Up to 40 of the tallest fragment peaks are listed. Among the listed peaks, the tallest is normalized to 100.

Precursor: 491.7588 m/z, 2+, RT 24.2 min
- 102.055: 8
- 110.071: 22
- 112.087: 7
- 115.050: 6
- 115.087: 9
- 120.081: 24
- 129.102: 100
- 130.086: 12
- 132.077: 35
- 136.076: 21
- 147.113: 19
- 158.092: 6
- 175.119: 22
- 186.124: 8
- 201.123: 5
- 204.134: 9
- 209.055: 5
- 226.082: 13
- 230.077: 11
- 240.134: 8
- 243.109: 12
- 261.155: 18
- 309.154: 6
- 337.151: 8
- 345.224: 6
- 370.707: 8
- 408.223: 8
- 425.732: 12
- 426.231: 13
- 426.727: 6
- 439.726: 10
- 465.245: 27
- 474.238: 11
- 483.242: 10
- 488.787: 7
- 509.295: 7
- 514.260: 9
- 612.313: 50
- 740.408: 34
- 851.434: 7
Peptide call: NQKFGFGGK 99%
PTMs: none
Matched intensity: 59%
Bond coverage: 7 of 8
Organism: Homo sapiens
Precursor neutral mass: 981.503 Da
Labelled peaks:
115.050 → int(GG)
120.081 → imm. F
129.102 → y_1-H2O
130.086 → y_1-NH3
147.113 → y_1
186.124 → y_2-H2O
204.134 → y_2
226.082 → b_2-NH3
243.109 → b_2
261.155 → y_3
370.707 → y_7^2+
408.223 → y_4
465.245 → y_5
483.242 → p-NH3^2+
612.313 → y_6
740.408 → y_7
851.434 → y_8-NH3

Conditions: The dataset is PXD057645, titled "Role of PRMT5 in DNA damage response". Origin (species): Homo sapiens. The study examines PRMT5, a symmetric arginine dimethyltransferase, and its interacting nuclear and mitochondrial proteins in human cells, and evaluates arginine methylation of these partners. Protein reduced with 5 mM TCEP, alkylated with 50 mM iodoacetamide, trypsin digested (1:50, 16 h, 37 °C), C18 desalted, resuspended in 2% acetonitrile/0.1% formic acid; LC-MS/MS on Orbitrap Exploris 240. Protein digestion was performed with trypsin. Setup: Orbitrap Exploris 240, HCD.